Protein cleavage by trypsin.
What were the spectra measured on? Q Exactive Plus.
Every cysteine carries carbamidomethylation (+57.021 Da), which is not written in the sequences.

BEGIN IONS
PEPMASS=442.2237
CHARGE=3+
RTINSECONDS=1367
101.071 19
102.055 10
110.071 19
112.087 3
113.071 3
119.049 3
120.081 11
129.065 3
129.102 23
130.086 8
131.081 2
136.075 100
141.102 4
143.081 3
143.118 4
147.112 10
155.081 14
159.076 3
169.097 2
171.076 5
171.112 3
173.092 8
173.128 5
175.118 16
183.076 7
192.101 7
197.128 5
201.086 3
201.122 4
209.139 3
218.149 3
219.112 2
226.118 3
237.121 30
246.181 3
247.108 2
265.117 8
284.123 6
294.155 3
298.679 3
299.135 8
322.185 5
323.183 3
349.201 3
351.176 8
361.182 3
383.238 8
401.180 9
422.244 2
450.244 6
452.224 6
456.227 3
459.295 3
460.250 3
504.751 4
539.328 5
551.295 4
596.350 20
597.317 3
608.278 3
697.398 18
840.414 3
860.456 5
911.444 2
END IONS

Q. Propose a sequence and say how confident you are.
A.
  EATYYTGGVHVK - very strong

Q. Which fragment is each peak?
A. 147.112 y1, 246.181 y2, 383.238 y3, 539.328 y5, 596.350 y6, 298.679 y6 2+, 697.398 y7, 349.201 y7 2+, 860.456 y8, 201.086 b2, 129.102 y1-H2O, 130.086 y1-NH3, 183.076 b2-H2O, 284.123 b3-H2O, 102.055 a1, 173.092 a2, 131.081 int. TG-CO, 159.076 int. TG, 237.121 int. TY-CO, 247.108 int. TY-H2O, 265.117 int. TY, 294.155 int. GVH, 351.176 int. GGVH, 110.071 imm H, 136.075 imm Y

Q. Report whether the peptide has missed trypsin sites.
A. No.